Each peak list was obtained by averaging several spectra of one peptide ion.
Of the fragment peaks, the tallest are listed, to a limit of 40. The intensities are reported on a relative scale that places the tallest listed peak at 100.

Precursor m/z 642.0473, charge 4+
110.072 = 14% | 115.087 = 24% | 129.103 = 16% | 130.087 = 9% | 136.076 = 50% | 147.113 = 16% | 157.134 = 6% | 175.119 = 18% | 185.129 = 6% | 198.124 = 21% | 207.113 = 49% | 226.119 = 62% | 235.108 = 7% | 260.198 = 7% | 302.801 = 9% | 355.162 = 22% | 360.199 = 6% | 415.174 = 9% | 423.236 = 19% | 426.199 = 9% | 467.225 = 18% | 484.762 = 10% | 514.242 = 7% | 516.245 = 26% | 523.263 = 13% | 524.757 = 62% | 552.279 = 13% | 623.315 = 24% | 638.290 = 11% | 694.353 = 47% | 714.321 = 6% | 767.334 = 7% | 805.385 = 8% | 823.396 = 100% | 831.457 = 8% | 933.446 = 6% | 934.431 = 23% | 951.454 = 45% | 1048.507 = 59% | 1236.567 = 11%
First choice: NYHVAESTPDSKPVMAAEDYANR (prob. 90%)
Mods: none | Molecular formula: C109H165N31O39S | Explained intensity: 17% | Cleavages seen: 9 of 22 | Order not fixed by the main ion series: N1-H3, A5-E6, S7-K12, P13-A17, A21-N22
What each peak is: imm H (110.07), imm Y (136.08), y1 (175.12), y3 (360.20), b3 (415.17), b4 (514.24), y4 (523.26), y5 (638.29), b6 (714.32), y6 (767.33), y11 (1236.57)

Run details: This one is from Escherichia coli. Fragmented by HCD.